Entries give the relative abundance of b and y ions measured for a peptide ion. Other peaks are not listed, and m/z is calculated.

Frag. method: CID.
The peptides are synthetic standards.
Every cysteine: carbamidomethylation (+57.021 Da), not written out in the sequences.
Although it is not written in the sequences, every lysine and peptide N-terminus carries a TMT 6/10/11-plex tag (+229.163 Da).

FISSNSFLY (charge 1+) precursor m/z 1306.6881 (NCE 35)
377.24 3 b1
490.32 11 b2
577.35 9 b3
664.39 6 b4
778.43 18 b5
865.46 27 b6
930.46 4 y8
1012.53 66 b7
1125.61 100 b8

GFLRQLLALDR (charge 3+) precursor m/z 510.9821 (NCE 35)
175.12 18 y1
290.15 1 y2
352.23 22 b4++
403.23 4 y3
416.26 3 b5++
434.26 6 b2
472.80 5 b6++
474.27 13 y4
492.80 5 y8++
529.34 6 b7++
547.34 7 b3
549.34 2 y9++
564.86 16 b8++
587.35 11 y5
621.40 10 b9++
622.88 1 y10++
678.91 100 b10++
700.44 6 y6
703.45 2 b4
828.49 8 y7

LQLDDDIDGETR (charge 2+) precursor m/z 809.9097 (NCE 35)
276.17 42 y2
343.25 13 b1
345.67 1 y6++
462.23 100 y4
471.31 24 b2
577.26 6 y5
584.40 8 b3
638.79 2 y11++
690.34 75 y6
699.42 61 b4
814.45 12 b5
920.40 37 y8
929.48 79 b6
1035.42 10 y9
1042.56 12 b7
1148.51 9 y10
1157.59 100 b8
1214.61 5 b9
1276.57 7 y11
1343.65 30 b10
1444.70 4 b11

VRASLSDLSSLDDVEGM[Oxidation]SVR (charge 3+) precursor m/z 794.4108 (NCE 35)
361.22 3 y3
479.78 100 b7++
536.32 14 b8++
565.28 22 y5
579.84 17 b9++
623.35 28 b10++
694.32 22 y6
737.41 53 b12++
844.46 25 b14++
908.41 44 y8
937.49 6 b16++
958.55 8 b7
1011.01 6 b17++
1023.44 28 y9
1054.52 6 b18++
1071.64 8 b8
1104.06 3 b19++
1136.53 6 y10
1158.67 6 b9
1223.56 6 y11
1245.70 3 b10
1310.59 6 y12
1423.67 11 y13

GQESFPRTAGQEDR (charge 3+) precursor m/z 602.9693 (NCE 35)
175.12 5 y1
287.19 1 b1
290.15 19 y2
415.25 5 b2
515.26 4 y9++
516.28 12 b7++
544.29 27 b3
566.80 2 b8++
588.79 10 y10++
630.83 3 b10++
631.32 12 b4
632.31 54 y11++
675.31 4 y6
694.86 16 b11++
696.83 2 y12++
759.38 72 b12++
760.86 15 y13++
776.35 8 y7
778.39 13 b5
816.89 100 b13++

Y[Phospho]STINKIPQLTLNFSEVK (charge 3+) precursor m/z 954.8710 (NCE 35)
376.28 19 y1
473.20 6 b1
475.34 14 y2
476.77 4 y6++
560.23 2 b2
583.83 8 y8++
604.39 10 y3
623.34 31 b6++
640.38 7 y9++
661.28 3 b3
679.88 100 b7++
691.42 27 y4
704.41 1 y10++
728.40 5 b8++
752.93 10 y11++
774.36 7 b4
792.43 27 b9++
809.47 4 y12++
838.49 22 y5
848.98 16 b10++
888.41 14 b5
899.50 5 b11++
988.10 5 y13++
1013.06 26 b13++
1045.12 10 y14++
1065.61 17 y7
1086.60 13 b14++
1101.67 2 y15++
1130.11 4 b15++
1152.19 2 y16++
1166.66 22 y8
1194.63 13 b16++
1195.71 15 y17++
1244.17 8 b17++
1245.66 9 b6
1279.75 15 y9
1358.75 36 b7
1407.80 3 y10
1504.86 71 y11
1617.94 2 y12

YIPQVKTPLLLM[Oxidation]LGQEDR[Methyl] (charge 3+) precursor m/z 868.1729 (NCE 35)
304.16 6 y2
393.23 34 b1
433.20 5 y3
439.71 1 y7++
506.32 64 b2
552.79 2 y9++
561.26 4 y4
594.38 49 b6++
603.37 2 b3
609.33 3 y10++
618.28 19 y5
644.91 100 b7++
657.86 6 y11++
693.43 6 b8++
708.38 1 y12++
731.43 26 b4
749.97 26 b9++
806.52 82 b10++
830.50 20 b5
878.40 6 y7
887.01 8 y13++
936.54 25 y14++
991.49 11 y8
993.12 18 b13++
1000.57 6 y15++
1021.63 15 b14++
1049.10 90 y16++
1085.66 6 b15++
1104.57 14 y9
1105.64 22 y17++
1150.18 23 b16++
1187.76 15 b6
1207.69 68 b17++
1217.66 9 y10
1288.80 6 b7
1314.71 28 y11
1385.86 2 b8
1415.76 7 y12
1498.94 1 b9
1612.02 2 b10

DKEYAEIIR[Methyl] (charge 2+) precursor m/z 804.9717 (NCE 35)
345.20 4 b1
415.30 7 y3
497.78 2 b4++
533.30 3 b5++
544.35 1 y4
597.82 38 b6++
615.38 3 y5
632.88 100 y8++
654.37 41 b7++
702.46 6 b2
710.91 27 b8++
778.45 12 y6
831.50 8 b3
907.49 3 y7
994.56 2 b4
1065.60 4 b5
1194.64 16 b6
1264.75 5 y8
1307.72 8 b7
1420.81 11 b8

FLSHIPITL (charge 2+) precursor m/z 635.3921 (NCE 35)
233.15 4 y2
357.71 4 b4++
414.25 9 b5++
443.29 40 y4
462.78 6 b6++
519.32 22 b7++
556.37 3 y5
569.84 10 b8++
577.35 2 b3
714.41 14 b4
827.50 100 b5

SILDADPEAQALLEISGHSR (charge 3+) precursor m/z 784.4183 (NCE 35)
262.15 5 y2
272.14 2 y5++
317.20 4 b1
328.68 4 y6++
399.21 7 y3
430.29 5 b2
449.74 4 y8++
456.23 26 y4
506.28 7 y9++
541.80 9 y10++
543.37 47 b3
605.83 4 y11++
641.35 9 y12++
656.35 33 y6
658.40 21 b4
705.87 9 y13++
729.43 12 b5
754.40 46 y14++
844.46 100 b6
847.43 5 y16++
898.47 53 y8
941.51 2 b7
961.48 5 y18++
1011.56 32 y9
1018.03 2 y19++
1045.55 21 b18++
1070.56 18 b8
1082.60 18 y10
1089.07 18 b19++
1141.59 12 b9
1210.65 11 y11
1269.65 12 b10
1281.69 2 y12
1340.69 12 b11
1410.73 5 y13
1453.77 5 b12

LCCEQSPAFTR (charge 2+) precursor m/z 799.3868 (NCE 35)
276.17 7 y2
343.25 35 b1
403.71 5 y7++
423.24 5 y3
468.23 2 y8++
494.27 6 y4
503.28 31 b2
548.25 1 y9++
591.32 65 y5
628.26 32 y10++
663.32 27 b3
678.36 33 y6
792.36 55 b4
806.42 13 y7
920.42 68 b5
935.46 21 y8
1007.45 100 b6
1095.49 44 y9
1175.54 44 b8
1255.52 87 y10
1322.61 26 b9
1423.65 36 b10